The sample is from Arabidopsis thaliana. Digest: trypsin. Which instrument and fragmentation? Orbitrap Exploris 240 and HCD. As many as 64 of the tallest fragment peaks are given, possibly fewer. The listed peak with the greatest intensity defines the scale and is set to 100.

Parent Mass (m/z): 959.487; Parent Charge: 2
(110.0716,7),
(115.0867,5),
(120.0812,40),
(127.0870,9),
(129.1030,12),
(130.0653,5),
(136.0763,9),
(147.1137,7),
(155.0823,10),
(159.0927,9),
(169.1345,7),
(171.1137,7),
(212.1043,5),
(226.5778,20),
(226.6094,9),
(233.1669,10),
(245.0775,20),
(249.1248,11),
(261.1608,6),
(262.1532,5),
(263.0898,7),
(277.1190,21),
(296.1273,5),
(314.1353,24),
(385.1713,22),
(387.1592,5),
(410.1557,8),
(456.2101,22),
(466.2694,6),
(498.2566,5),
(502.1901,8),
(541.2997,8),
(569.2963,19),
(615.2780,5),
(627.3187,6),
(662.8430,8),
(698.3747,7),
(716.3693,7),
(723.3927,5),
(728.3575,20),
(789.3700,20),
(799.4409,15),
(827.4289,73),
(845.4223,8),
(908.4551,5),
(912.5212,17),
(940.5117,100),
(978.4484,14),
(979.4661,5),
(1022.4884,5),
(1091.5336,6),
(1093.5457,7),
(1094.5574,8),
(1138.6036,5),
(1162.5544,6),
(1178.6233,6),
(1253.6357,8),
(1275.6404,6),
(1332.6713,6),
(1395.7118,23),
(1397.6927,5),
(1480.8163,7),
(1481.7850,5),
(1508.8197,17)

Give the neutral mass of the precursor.
Evaluating 2 × (m/z − 1.00728) gives 1916.959 Da.

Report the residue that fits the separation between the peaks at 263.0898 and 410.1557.
They sit 147.0659 apart, and that matches phenylalanine (F) (residue mass 147.0684).

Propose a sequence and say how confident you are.
* RDDDLLVLPTDAALFED, probability 99%

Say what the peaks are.
940.51 b8 | 827.43 b7 | 120.08 imm(F) | 314.14 int. PTD | 1395.71 b13 | 456.21 int. PTDAA | 385.17 int. PTDA | 277.12 int. FE | 728.36 b6 | 245.08 y2-H2O | 569.30 int. PTDAAL | 1508.82 b14 | 912.52 a8 | 978.45 y9 | 249.12 int. FE-CO | 233.17 int. LF-CO | 662.84 b12++ | 410.16 y3 | 1253.64 b11 | 502.19 b4 | 263.09 y2 | 627.32 b11++ | 261.16 int. LF | 1091.53 y10 | 1138.60 b10 | 615.28 b5 | 387.16 b3 | 296.13 int. PTD-H2O

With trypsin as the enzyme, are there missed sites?
The peptide has 1, after R1.

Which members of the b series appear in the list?
b3, b4, b5, b6, b7, b8, b10, b11, b12, b13 and b14.